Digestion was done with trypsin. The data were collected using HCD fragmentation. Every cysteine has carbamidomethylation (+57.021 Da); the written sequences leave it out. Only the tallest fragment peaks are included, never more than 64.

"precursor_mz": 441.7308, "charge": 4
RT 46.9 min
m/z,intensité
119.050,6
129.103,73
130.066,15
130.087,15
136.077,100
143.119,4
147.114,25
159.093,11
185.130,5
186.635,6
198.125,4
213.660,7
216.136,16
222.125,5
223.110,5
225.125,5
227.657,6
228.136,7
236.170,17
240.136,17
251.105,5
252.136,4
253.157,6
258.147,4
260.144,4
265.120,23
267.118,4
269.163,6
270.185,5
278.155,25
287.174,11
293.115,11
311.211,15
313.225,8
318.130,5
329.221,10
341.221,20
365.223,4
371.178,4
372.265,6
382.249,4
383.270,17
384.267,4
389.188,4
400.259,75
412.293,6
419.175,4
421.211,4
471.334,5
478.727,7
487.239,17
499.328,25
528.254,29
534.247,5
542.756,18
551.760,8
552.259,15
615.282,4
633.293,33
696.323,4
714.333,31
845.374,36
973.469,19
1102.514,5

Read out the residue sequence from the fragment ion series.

Precursor neutral mass is 1762.894 Da (m/z 441.7308, charge state 4+).

Series: y; read from: C-terminus; start: water plus a proton (19.018):
y1 147.114: +128.096 = K
y2 278.155: +131.041 = M
y4 528.254: +250.099 = a gap that fits S + Y (order open)
y5 714.333: +186.079 = W
y6 845.374: +131.041 = M
y7 973.469: +128.095 = K
y8 1102.514: +129.045 = E
From: last y ion; to: whole peptide (MH+); difference: 661.39 = residues not identified by this step

b ladder, starting at 1.007 for a proton, read from the N-terminus:
b2 216.136: +215.129 = a gap that fits K + S (order open)
b3 329.221: +113.085 = L/I
b4 400.259: +71.038 = A
b5 499.328: +99.069 = V

b 499.328 plus y 1102.514 differs from the neutral mass plus two protons by 163.07 = Y

What the steps support is (215.129 Da)LAVYEKMW(250.099 Da)MK; they leave the rest open. L stands for leucine or isoleucine, which have the same mass.

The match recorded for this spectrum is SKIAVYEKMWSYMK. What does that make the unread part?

215.129: SK, 215.127 by calculation
250.099: SY, 250.095 by calculation
Peptide mass: 1762.879 Da (calculated).

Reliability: firm
Fragment ions: 147.11 is y1 | 278.16 is y2 | 528.25 is y4 | 714.33 is y5 | 845.37 is y6 | 973.47 is y7 | 487.24 is y7(2+) | 1102.51 is y8 | 551.76 is y8(2+) | 633.29 is y9(2+) | 216.14 is b2 | 329.22 is b3 | 400.26 is b4 | 499.33 is b5 | 129.10 is y1-H2O | 130.09 is y1-NH3 | 260.14 is y2-H2O | 696.32 is y5-H2O | 478.73 is y7-NH3(2+) | 542.76 is y8-H2O(2+) | 198.13 is b2-H2O | 311.21 is b3-H2O | 382.25 is b4-H2O | 372.27 is a4 | 471.33 is a5 | 185.13 is int IA | 223.11 is int SY-CO | 240.14 is int EK-H2O | 251.11 is int SY | 258.15 is int EK | 265.12 is int YE-CO | 293.12 is int YE | 313.23 is int KIA | 318.13 is int MW | 371.18 is int EKM-H2O | 389.19 is int EKM | 412.29 is int KIAV | 421.21 is int YEK | 136.08 is imm(Y) | 159.09 is imm(W)